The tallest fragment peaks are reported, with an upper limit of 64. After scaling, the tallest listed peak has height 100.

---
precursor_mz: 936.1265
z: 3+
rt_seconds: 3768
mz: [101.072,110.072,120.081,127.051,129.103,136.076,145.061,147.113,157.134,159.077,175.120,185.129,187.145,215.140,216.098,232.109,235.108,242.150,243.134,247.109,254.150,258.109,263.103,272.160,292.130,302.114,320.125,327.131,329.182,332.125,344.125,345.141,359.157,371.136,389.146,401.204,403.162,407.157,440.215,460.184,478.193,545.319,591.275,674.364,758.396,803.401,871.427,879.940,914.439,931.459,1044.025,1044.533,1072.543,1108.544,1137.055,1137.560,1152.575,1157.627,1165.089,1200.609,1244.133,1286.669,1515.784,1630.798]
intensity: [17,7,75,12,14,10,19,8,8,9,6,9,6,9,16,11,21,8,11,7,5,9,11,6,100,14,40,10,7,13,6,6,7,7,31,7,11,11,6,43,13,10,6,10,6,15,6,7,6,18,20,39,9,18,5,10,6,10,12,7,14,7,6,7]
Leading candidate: (+57.02)-DFSALESQLQDTQELLQEENRQK, uncertain; D(+57.02)FSALESQLQDTQELLQEENRQK, outside chance
Localization is not certain.
Measured neutral mass: 2805.358 Da
Peak annotations under the best match:
101.072 Q immonium
120.081 F immonium
129.103 y1-H2O+
145.061 a1+
147.113 y1+
157.134 internal-AL-CO
159.077 internal-SA
185.129 internal-AL
215.140 internal-LE-CO
216.098 internal-SQ
235.108 internal-FS
242.150 internal-QL
243.134 internal-LE
254.150 internal-SAL-H2O
258.109 internal-QE
272.160 internal-SAL
292.130 a2+
302.114 b2-H2O+
320.125 b2+
327.131 internal-ESQ-H2O
329.182 internal-SQL
345.141 internal-ESQ
359.157 internal-TQE
389.146 b3-H2O+
401.204 internal-SALE
407.157 b3+
460.184 b4-H2O+
478.193 b4+
545.319 y4+
591.275 b5+
674.364 y5+
758.396 y12++
803.401 y6+
871.427 y14-NH3++
879.940 y14++
914.439 y7-NH3+
931.459 y7+
1044.025 y17++
1044.533 y8+
1108.544 y18++
1157.627 y9+
1165.089 y19++
1200.609 y20++
1244.133 y21++
1286.669 y10+
1515.784 y12+
1630.798 y13+

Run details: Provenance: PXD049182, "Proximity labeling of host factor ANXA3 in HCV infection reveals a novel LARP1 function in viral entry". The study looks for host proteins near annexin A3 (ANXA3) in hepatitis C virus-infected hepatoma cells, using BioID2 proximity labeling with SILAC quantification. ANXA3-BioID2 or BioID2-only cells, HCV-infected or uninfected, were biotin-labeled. Sample details: organism: Homo sapiens; hepatitis C virus; strain: Huh7.5; material: cell lysate streptavidin pull-down; extract: biotinylated proteins, streptavidin enrichment, in-gel trypsin digest. Digestion was done with trypsin. Spectra were acquired by HCD fragmentation; the instrument was Q Exactive.